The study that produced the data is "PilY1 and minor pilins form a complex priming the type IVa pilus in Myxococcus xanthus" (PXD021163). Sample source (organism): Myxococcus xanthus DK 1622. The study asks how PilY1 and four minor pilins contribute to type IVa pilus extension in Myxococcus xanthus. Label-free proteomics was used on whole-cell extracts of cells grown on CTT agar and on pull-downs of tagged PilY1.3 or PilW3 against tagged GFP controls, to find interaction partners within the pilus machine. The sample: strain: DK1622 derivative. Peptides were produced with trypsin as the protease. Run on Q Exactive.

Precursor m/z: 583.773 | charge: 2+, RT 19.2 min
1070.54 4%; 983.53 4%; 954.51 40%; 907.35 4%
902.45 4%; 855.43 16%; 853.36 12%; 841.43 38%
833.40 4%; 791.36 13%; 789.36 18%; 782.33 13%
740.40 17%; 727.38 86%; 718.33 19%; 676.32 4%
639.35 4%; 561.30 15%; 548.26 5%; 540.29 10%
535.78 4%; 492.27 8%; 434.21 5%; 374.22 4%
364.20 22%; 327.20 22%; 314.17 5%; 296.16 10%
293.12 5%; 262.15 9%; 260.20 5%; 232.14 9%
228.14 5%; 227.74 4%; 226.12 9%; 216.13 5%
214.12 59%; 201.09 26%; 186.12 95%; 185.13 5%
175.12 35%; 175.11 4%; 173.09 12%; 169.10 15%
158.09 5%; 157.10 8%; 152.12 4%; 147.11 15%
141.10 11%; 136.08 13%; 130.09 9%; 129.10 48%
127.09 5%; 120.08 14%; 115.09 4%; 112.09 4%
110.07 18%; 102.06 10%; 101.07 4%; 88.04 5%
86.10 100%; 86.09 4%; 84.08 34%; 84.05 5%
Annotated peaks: imm. E-H2O 84.05, imm. L/I 86.10, a1 102.06, imm. R-NH3 112.09, y1-NH3 158.09, a2 173.09, y1 175.12, b2 201.09, y2 232.14, b3-H2O 296.16, b3 314.17, y4 434.21, y5 548.26, y7-CH4SO 718.33, y7 782.33, y8-CH4SO 789.36, y8 853.36, y9-CH4SO 902.45
Rank 1: EALASM(ox)NAMGR - 90%
PTMs: oxidation on M6
Backbone bonds with an ion: 7 of 10
Measured neutral mass: 1165.531 Da
Residues whose order the peaks leave open: E1-A2, S5-M6, A8-M9